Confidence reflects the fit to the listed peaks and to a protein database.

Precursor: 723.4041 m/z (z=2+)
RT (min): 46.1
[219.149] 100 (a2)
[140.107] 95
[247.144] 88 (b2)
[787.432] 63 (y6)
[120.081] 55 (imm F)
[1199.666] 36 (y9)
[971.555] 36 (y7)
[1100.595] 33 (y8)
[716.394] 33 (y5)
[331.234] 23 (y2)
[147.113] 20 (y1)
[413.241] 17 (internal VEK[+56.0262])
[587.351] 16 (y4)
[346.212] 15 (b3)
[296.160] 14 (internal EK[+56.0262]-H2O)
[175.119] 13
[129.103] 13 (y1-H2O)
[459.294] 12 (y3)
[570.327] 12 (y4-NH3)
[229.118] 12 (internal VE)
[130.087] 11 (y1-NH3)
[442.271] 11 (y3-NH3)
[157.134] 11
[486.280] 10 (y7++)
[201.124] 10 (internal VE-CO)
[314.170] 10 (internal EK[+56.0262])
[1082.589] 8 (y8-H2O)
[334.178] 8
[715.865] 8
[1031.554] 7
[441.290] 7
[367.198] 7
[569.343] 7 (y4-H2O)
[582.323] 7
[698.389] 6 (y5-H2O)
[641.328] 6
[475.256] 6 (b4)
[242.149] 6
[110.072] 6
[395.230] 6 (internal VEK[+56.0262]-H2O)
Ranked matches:
  FVVEK[+56.0262]AEQQK[+56.0262]K: 90%
Molecular formula: C66H108N16O20 | Calculated mass: 1444.7926 Da | Precursor error: +0.7 ppm | Bonds covered: 9 of 10 | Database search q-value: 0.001 | Protein: Prohibitin 1 (PHB1, P35232) | Residues whose order the peaks leave open: F1-V2

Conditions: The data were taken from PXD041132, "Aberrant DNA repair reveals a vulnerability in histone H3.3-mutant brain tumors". Species sampled: Homo sapiens. Sample conditions: strain: U2OS; material: cells (histone gel bands from total extract). Protein digestion was performed with trypsin. Fragmentation was carried out by HCD, with Q Exactive HF as the instrument.